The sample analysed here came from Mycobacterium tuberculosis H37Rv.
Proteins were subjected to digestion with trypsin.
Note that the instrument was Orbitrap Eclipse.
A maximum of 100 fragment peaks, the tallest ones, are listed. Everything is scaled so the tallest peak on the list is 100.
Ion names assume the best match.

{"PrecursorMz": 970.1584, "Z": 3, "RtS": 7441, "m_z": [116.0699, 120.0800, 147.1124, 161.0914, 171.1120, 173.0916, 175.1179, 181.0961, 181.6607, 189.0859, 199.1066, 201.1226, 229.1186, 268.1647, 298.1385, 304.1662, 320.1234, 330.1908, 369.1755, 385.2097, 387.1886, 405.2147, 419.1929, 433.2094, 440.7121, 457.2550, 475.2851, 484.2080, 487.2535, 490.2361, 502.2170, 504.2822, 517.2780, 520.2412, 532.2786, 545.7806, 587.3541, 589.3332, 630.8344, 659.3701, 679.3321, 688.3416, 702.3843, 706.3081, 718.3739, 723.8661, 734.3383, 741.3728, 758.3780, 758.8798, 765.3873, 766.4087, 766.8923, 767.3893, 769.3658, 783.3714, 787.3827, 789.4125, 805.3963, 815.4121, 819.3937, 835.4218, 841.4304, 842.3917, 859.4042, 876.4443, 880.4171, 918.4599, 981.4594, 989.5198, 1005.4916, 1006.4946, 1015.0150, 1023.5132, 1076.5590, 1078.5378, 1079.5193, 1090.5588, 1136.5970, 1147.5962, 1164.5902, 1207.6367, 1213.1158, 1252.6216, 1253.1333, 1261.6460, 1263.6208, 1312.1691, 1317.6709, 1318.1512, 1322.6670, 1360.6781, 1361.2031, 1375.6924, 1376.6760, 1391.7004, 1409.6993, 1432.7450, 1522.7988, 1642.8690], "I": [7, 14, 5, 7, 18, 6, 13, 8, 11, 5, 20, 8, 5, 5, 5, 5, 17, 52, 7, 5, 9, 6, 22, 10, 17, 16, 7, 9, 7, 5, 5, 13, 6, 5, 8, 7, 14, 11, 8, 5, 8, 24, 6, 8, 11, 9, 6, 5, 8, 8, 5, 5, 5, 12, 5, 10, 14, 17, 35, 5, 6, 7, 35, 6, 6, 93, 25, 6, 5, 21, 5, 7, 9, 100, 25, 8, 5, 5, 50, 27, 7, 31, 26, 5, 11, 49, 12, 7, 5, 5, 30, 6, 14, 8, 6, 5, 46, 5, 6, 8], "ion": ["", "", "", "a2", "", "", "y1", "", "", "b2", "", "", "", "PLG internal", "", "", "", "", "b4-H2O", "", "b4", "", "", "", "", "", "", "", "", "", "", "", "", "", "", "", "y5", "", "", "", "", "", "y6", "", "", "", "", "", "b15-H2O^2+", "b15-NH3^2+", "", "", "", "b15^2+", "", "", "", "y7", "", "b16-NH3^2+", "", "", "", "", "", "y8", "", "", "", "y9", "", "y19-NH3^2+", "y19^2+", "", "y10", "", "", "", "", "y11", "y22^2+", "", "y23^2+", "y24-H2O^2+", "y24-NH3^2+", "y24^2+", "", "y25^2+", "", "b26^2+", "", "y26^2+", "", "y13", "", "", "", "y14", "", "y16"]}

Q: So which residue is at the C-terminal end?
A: Arginine, written R.

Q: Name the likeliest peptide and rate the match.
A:
  STPTPPALDRDDPLGLDASLSSDEIAVR, 99%

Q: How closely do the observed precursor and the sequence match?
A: Taking 970.1560 as the calculated m/z, the error equals +2.5 ppm.

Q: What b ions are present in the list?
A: b2, b4, b15 and b26.

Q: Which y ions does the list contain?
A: y1, y5, y6, y7, y8, y9, y10, y11, y13, y14, y16, y19, y22, y23, y24, y25 and y26.